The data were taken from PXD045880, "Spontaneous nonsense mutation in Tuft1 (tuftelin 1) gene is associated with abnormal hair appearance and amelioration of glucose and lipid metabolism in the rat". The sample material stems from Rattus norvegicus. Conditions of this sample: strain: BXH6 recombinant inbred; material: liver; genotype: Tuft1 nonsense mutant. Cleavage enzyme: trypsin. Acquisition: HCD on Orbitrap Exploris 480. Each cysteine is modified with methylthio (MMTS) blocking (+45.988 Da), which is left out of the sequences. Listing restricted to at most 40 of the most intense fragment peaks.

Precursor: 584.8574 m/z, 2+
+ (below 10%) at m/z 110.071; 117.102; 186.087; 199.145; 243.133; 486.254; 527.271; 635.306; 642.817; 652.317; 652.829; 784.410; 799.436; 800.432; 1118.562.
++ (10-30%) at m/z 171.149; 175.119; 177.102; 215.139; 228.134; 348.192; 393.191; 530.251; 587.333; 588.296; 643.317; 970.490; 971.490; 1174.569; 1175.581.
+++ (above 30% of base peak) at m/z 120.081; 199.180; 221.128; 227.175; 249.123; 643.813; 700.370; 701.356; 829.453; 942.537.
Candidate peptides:
1. LLLELNAVQR [0.90]
Mods: none; Chemical formula: C52H93N15O15; Precursor error: +2.3 ppm; Explained intensity: 21%; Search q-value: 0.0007; Protein match: Paxillin (Pxn, Q66H76); Protein positions: 148-157; Stretches of unproven order: E4-Q9
Fragment assignments: {"y1": 175.119, "a2": 199.180, "b2": 227.175, "y7": 829.453, "y8": 942.537}